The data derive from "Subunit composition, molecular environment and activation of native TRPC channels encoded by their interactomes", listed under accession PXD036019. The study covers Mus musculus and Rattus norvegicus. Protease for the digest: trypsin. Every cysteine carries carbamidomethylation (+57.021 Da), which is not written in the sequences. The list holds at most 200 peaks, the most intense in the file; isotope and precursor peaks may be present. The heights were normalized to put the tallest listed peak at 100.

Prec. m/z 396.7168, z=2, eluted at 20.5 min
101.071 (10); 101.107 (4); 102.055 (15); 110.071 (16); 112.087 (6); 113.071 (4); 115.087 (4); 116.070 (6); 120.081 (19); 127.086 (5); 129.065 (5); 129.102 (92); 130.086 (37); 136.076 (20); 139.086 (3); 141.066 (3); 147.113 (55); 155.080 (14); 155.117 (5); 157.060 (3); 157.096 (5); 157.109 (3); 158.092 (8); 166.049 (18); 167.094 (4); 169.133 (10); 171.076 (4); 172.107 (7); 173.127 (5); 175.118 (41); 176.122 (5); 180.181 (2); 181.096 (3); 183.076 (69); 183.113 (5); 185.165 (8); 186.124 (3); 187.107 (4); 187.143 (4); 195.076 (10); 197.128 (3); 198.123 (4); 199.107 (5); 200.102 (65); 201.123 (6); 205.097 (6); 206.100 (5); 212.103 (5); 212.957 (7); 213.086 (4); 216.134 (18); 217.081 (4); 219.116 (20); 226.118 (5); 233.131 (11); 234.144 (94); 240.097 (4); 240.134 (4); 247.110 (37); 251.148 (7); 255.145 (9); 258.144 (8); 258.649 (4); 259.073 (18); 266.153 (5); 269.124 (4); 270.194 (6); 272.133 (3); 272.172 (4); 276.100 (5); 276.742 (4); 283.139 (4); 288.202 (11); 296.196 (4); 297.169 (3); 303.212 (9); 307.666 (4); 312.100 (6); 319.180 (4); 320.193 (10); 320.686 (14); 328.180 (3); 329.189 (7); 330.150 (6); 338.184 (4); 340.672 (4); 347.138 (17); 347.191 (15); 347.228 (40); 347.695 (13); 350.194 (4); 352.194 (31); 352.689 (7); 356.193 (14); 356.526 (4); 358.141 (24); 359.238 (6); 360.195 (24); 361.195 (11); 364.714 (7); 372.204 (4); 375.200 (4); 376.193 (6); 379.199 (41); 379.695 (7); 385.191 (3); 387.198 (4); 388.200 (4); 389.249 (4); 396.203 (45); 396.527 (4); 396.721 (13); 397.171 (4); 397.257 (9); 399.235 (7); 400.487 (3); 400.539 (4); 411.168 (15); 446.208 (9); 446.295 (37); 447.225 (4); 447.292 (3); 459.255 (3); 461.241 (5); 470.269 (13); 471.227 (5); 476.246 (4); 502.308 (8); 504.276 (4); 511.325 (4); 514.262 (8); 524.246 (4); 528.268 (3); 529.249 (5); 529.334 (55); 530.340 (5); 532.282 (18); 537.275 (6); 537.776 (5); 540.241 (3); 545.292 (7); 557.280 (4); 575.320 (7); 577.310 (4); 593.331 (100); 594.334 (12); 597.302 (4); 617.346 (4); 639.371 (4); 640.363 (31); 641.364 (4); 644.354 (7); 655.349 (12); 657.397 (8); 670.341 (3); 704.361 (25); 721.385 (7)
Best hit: AQM(+15.99)VLSK (0.99)
PTMs: oxidation on M3
Calculated mass: 791.4211 Da
Precursor error: -2.6 ppm
Residues the ladder does not order: none
Identified fragments: 593.331 (y(5)); 234.144 (y(2)); 129.102 (y(1)-18); 183.076 (b(2)-17); 200.102 (b(2)); 147.113 (y(1)); 529.334 (y(5)-64); 347.228 (y(3)); 130.086 (y(1)-17); 446.295 (y(4)); 352.194 (y(6)-18(2+)); 704.361 (y(6)-17); 360.195 (int. M(+15.99)VL); 216.134 (y(2)-18); 347.138 (b(3)); 396.721 (parent(2+)); 594.334 (y(5) iso1); 361.195 (int. M(+15.99)VL iso1); 101.071 (immonium Q); 446.208 (b(4)); 657.397 (y(6)-64); 172.107 (a(2)); 352.689 (y(6)-17(2+)); 364.714 (parent-64(2+)); 721.385 (y(6)); 575.320 (y(5)-18); 530.340 (y(5)-64 iso1); 447.225 (int. M(+15.99)VLS); 101.107 (immonium K); 388.200 (parent-17(2+)); 283.139 (b(3)-64); 447.292 (y(4) iso1); 297.169 (y(5)(2+))